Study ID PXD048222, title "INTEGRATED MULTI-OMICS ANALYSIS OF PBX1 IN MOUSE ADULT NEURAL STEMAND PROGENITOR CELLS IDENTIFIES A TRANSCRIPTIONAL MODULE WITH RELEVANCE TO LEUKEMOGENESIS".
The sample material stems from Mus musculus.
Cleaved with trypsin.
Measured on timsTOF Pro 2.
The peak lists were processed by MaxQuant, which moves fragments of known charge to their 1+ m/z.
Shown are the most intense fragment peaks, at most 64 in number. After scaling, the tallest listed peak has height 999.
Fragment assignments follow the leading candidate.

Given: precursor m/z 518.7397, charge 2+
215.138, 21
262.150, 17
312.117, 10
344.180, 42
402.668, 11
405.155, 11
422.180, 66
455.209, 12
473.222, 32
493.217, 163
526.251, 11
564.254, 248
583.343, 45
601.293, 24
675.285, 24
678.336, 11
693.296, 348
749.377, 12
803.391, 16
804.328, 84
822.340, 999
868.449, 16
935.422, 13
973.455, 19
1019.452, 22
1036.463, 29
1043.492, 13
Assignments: {"262.150": "y2+", "422.180": "y3+", "493.217": "y4+", "564.254": "y5+", "693.296": "y6+", "822.340": "y7+", "935.422": "y8+", "215.138": "b2+", "344.180": "b3+", "473.222": "b4+", "405.155": "y3-NH3+", "675.285": "y6-H2O+", "804.328": "y7-H2O+", "402.668": "y7-H2O++", "455.209": "b4-H2O+", "526.251": "b5-H2O+", "1036.463": "prec+"}
Peptide: TIEEAAC[Carbamidomethyl]SR (prob. 99%)
Mods: carbamidomethylation on C7 | Calculated mass: 1035.4655 Da | Share of listed intensity explained: 92% | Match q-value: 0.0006 | Source protein: Nestin (Nes, Q6P5H2) | Taxon: Mus musculus | Neutral mass: 1035.465 Da